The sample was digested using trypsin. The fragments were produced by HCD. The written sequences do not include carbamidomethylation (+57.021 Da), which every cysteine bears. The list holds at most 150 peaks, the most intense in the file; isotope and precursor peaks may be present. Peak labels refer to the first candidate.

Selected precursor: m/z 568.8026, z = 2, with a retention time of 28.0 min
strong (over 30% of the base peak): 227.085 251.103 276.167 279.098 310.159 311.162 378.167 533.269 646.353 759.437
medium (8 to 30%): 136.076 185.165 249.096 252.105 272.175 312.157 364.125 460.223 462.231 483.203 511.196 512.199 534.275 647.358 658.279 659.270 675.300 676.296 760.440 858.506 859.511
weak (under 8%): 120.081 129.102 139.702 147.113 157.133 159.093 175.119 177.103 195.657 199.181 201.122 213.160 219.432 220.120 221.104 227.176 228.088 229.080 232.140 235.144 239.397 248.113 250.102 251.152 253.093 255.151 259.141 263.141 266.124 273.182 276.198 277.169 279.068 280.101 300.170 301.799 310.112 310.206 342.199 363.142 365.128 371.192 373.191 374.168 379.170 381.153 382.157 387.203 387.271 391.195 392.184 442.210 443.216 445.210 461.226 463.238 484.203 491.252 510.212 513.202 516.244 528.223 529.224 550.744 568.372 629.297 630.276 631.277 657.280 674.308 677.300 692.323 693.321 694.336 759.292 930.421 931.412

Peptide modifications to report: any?
No, there is none to report.

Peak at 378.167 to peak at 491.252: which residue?
That is a gap of 113.085, so it matches leucine or isoleucine (L/I) (residue mass 113.084).

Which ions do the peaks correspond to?
y1 +R = 175.12; y2 +T = 276.17; y3 +D = 391.20; y4 +A = 462.23; y5 +A = 533.27; y6 +L = 646.35; y7 +I = 759.44; y8 +V = 858.51; b2 +DY = 279.10; b3 +V = 378.17; b4 +I = 491.25; y2-NH3 = 259.14; y3-NH3 = 374.17; y4-NH3 = 445.21; y5-NH3 = 516.24; a2 = 251.10; int. VI-CO = 185.17; int. IL-CO = 199.18; int. VI = 213.16; int. IL = 227.18; int. YV-CO = 235.14; int. YV = 263.14; int. LAAD = 371.19; immonium Y = 136.08; a2 13C = 252.11; y2 13C = 277.17; b2 13C = 280.10; b3 13C = 379.17; y4 13C = 463.24; y5 13C = 534.28; y6 13C = 647.36; y7 13C = 760.44; y8 13C = 859.51

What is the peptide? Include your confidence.
DYVILAADTR
Posterior probability: 99%
Other possibilities: none found

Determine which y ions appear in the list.
y1, y2, y3, y4, y5, y6, y7 and y8.

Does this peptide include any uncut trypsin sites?
Missed cleavages: none.

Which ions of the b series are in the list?
b2, b3 and b4.